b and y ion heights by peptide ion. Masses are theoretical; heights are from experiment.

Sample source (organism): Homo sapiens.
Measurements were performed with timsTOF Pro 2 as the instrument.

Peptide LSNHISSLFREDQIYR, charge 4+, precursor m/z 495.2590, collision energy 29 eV
    338.182 [26%] = y2
    451.266 [17%] = y3
    452.225 [40%] = b4
    563.786 [41%] = y8(2+)
    579.325 [60%] = y4
    620.328 [100%] = y9(2+)
    663.844 [37%] = y10(2+)
    694.352 [36%] = y5
    707.360 [38%] = y11(2+)
    763.902 [19%] = y12(2+)
    823.394 [7%] = y6

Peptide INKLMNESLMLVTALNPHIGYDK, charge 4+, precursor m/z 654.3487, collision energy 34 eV
    262.140 [64%] = y2
    366.687 [99%] = y6(2+)
    472.235 [97%] = y8(2+)
    482.225 [80%] = y4
    528.777 [14%] = y9(2+)
    595.309 [100%] = y5
    614.820 [84%] = y11(2+)
    664.354 [48%] = y12(2+)
    714.397 [16%] = b6
    732.367 [17%] = y6
    943.463 [62%] = y8
    1043.555 [67%] = b9
    1127.584 [52%] = y10
    1228.632 [33%] = y11

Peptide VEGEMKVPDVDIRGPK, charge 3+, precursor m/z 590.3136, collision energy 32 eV
    229.118 [24%] = b2
    392.737 [47%] = y7(2+)
    457.288 [13%] = y4
    493.237 [91%] = b9(2+)
    498.777 [28%] = y9(2+)
    548.311 [27%] = y10(2+)
    570.372 [100%] = y5
    674.318 [37%] = b6
    677.879 [44%] = y12(2+)
    685.399 [37%] = y6
    770.911 [39%] = y14(2+)
    773.386 [24%] = b7
    784.468 [36%] = y7
    835.433 [57%] = y15(2+)
    996.547 [60%] = y9
    1095.616 [30%] = y10

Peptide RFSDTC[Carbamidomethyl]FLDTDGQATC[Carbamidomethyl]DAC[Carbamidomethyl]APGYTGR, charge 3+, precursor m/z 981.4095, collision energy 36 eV
    304.177 [16%] = b2
    325.666 [17%] = y6(2+)
    333.188 [11%] = y3
    361.185 [4%] = y7(2+)
    441.200 [4%] = y8(2+)
    476.719 [11%] = y9(2+)
    496.251 [3%] = y4
    506.236 [10%] = b4
    514.237 [2%] = b8(2+)
    534.232 [5%] = y10(2+)
    553.273 [7%] = y5
    607.283 [9%] = b5
    614.248 [6%] = y11(2+)
    622.274 [4%] = b10(2+)
    650.326 [100%] = y6
    664.772 [19%] = y12(2+)
    679.788 [9%] = b11(2+)
    700.290 [9%] = y13(2+)
    708.298 [6%] = b12(2+)
    721.363 [15%] = y7
    764.319 [14%] = y14(2+)
    767.314 [12%] = b6
    772.328 [10%] = b13(2+)
    792.830 [8%] = y15(2+)
    807.846 [11%] = b14(2+)
    858.370 [19%] = b15(2+)
    881.393 [10%] = y8
    900.867 [9%] = y17(2+)
    914.383 [18%] = b7
    938.385 [8%] = b16(2+)
    952.431 [12%] = y9
    995.899 [14%] = b17(2+)
    1027.467 [23%] = b8
    1031.417 [7%] = b18(2+)
    1067.458 [17%] = y10
    1088.457 [5%] = y20(2+)
    1111.433 [7%] = b19(2+)
    1142.494 [7%] = b9
    1146.951 [5%] = b20(2+)
    1223.989 [11%] = b22(2+)
    1227.488 [2%] = y11
    1243.541 [9%] = b10
    1305.520 [2%] = b23(2+)
    1328.536 [13%] = y12
    1356.044 [4%] = b24(2+)
    1358.568 [4%] = b11
    1399.573 [5%] = y13
    1415.590 [4%] = b12
    1527.631 [2%] = y14
    1543.648 [4%] = b13
    1584.653 [5%] = y15
    1614.685 [2%] = b14

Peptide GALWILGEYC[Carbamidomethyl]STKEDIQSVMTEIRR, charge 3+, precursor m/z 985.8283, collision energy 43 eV
    403.221 [44%] = y6(2+)
    428.229 [100%] = b4
    541.313 [98%] = b5
    654.397 [40%] = b6
    1123.033 [40%] = y18(2+)
    1151.544 [40%] = y19(2+)
    1208.086 [87%] = y20(2+)
    1264.628 [50%] = y21(2+)

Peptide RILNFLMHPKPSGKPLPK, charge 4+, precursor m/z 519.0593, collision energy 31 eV
    244.166 [10%] = y2
    379.240 [8%] = b6(2+)
    383.277 [36%] = b3
    412.255 [74%] = y8(2+)
    454.302 [40%] = y4
    497.319 [100%] = b4
    513.289 [19%] = b8(2+)
    644.388 [30%] = b5
    674.390 [47%] = b11(2+)
    715.421 [26%] = y13(2+)
    726.451 [16%] = y7
    757.472 [21%] = b6
    823.504 [33%] = y8
    888.512 [37%] = b7
    951.599 [50%] = y9
    1025.571 [19%] = b8
    1048.651 [35%] = y10
    1250.719 [28%] = b10

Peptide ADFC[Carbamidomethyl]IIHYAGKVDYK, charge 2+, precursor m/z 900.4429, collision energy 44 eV
    310.176 [100%] = y2
    425.203 [53%] = y3
    494.170 [54%] = b4
    524.271 [21%] = y4
    607.254 [54%] = b5
    652.366 [30%] = y5
    709.388 [38%] = y6
    720.339 [21%] = b6
    780.425 [22%] = y7
    857.397 [51%] = b7
    943.488 [22%] = y8
    1020.461 [21%] = b8
    1080.547 [48%] = y9
    1091.498 [39%] = b9
    1148.519 [10%] = b10
    1193.631 [9%] = y10
    1306.715 [32%] = y11
    1375.683 [11%] = b12
    1490.710 [37%] = b13

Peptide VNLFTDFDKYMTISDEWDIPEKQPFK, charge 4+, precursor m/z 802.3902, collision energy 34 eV
    294.181 [70%] = y2
    327.203 [24%] = b3
    437.245 [44%] = y7(2+)
    474.271 [54%] = b4
    493.787 [45%] = y8(2+)
    519.293 [42%] = y4
    540.772 [100%] = b9(2+)
    647.388 [38%] = y5
    690.346 [46%] = b6
    708.862 [25%] = y11(2+)
    766.375 [25%] = y12(2+)
    873.483 [50%] = y7
    916.957 [46%] = y15(2+)
    952.441 [26%] = b8
    986.567 [11%] = y8
    1064.009 [23%] = y17(2+)
    1101.594 [11%] = y9
    1110.993 [29%] = b18(2+)
    1408.660 [10%] = b23(2+)

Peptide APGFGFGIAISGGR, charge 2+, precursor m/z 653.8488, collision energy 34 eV
    226.119 [89%] = b3
    289.162 [25%] = y3
    373.187 [100%] = b4
    376.194 [31%] = y4
    430.208 [24%] = b5
    489.278 [27%] = y5
    560.315 [91%] = y6
    577.277 [27%] = b6
    634.298 [11%] = b7
    673.399 [11%] = y7
    730.421 [68%] = y8
    747.382 [41%] = b8
    877.489 [36%] = y9
    934.510 [71%] = y10
    1081.579 [28%] = y11
    1138.600 [98%] = y12

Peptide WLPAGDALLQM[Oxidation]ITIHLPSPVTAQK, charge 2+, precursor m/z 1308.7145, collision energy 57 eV
    468.261 [49%] = b4
    640.309 [22%] = b6
    711.346 [100%] = b7
    940.546 [24%] = y9
    1077.605 [67%] = y10
    1190.689 [87%] = y11
    1291.737 [22%] = y12

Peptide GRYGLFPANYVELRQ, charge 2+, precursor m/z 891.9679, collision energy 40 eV
    303.178 [65%] = y2
    416.262 [54%] = y3
    434.215 [77%] = b4
    547.299 [19%] = b5
    694.367 [42%] = b6
    807.436 [86%] = y6
    1089.569 [19%] = y9
    1238.632 [40%] = b11
    1367.674 [40%] = b12
    1569.806 [100%] = y13

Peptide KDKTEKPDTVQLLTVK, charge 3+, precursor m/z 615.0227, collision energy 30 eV
    347.229 [72%] = y3
    365.708 [56%] = b6(2+)
    414.235 [64%] = b7(2+)
    460.313 [31%] = y4
    471.748 [69%] = b8(2+)
    557.329 [85%] = y10(2+)
    571.806 [49%] = b10(2+)
    573.397 [28%] = y5
    602.314 [31%] = b5
    621.377 [100%] = y11(2+)
    635.836 [37%] = b11(2+)
    692.378 [40%] = b12(2+)
    701.456 [95%] = y6
    730.409 [49%] = b6
    748.920 [63%] = b13(2+)
    800.524 [31%] = y7
    857.983 [17%] = y15(2+)
    901.572 [75%] = y8
    942.489 [72%] = b8
    1016.599 [69%] = y9
    1043.537 [15%] = b9
    1113.651 [85%] = y10
    1142.605 [44%] = b10